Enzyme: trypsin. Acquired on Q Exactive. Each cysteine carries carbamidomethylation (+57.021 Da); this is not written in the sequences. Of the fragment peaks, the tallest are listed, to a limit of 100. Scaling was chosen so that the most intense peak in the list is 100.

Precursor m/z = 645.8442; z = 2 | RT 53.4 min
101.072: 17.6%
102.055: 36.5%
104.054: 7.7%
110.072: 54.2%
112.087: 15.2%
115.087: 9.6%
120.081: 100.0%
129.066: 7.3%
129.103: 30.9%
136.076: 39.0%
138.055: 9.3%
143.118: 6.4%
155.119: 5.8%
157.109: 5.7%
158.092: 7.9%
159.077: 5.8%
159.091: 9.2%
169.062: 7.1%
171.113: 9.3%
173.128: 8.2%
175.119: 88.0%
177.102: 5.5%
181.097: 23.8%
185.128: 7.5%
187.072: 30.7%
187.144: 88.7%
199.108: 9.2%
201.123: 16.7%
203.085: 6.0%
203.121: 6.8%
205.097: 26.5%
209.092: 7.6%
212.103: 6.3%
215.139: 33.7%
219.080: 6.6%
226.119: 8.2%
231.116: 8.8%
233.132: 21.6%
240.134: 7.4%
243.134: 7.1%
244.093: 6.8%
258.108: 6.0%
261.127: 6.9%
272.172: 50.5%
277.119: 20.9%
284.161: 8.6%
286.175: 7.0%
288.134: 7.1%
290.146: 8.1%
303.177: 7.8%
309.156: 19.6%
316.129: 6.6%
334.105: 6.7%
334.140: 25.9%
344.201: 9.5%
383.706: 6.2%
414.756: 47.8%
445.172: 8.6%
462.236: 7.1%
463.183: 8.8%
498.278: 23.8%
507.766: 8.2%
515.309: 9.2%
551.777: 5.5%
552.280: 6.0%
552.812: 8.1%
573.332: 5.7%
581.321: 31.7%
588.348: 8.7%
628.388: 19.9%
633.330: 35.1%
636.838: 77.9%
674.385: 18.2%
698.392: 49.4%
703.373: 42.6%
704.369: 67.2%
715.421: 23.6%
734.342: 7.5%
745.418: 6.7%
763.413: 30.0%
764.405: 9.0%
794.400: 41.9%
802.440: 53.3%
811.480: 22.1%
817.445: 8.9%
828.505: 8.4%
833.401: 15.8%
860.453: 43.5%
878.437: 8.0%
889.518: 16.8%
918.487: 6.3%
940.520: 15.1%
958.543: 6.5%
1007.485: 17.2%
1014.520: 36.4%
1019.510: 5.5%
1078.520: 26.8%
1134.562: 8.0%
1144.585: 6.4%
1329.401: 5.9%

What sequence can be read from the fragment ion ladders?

Precursor record: m/z 645.8442 | charge 2+ | neutral mass 1289.674 Da.

Beginning at water plus a proton (19.018), read the y ions from the C-terminus:
y1 175.119: +156.101 = R
y2 272.172: +97.053 = P
y4 515.309: +243.137 = tentatively D + K, or R + S, order unknown
y5 628.388: +113.079 = L/I
y6 715.421: +87.033 = S
y7 828.505: +113.084 = L/I
Subtract the last y ion from the whole peptide (MH+): 462.18 = a gap (residues unknown)

b series from the N-terminal end, starting value H+ (1.007):
b ion 187.072: +186.065 = tentatively W, or A + D, or E + G, order unknown
b ion 334.140: +147.068 = F
b ion 463.183: +129.043 = E
b ion 1019.510: +556.327 = a gap (residues unknown)
From the last b ion to the whole peptide (MH+ - H2O): 253.16 = tentatively P + R, order unknown

Putting the steps together: [gap 186.065]FELSL[gap 243.137]PR. This is not a full sequence. L stands for leucine or isoleucine, which have the same mass.

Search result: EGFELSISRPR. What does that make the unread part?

- EG: calculated 186.064, observed 186.065
- SR: calculated 243.133, observed 243.137
Peptide mass: 1289.673 Da (calculated).

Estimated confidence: 0.99
Peak annotations:
a1 102.06
immonium R-NH3 112.09
immonium F 120.08
y1-H2O 157.11
y1-NH3 158.09
a2 159.08
b2-H2O 169.06
y1 175.12
b2 187.07
y2 272.17
b3-H2O 316.13
b3 334.14
y7++ 414.76
b4-H2O 445.17
b4 463.18
y4-NH3 498.28
y4 515.31
y9++ 552.81
y10++ 581.32
y5 628.39
p-H2O++ 636.84
y6-NH3 698.39
y6 715.42
y7-NH3 811.48
y7 828.51
y8-NH3 940.52
b9 1019.51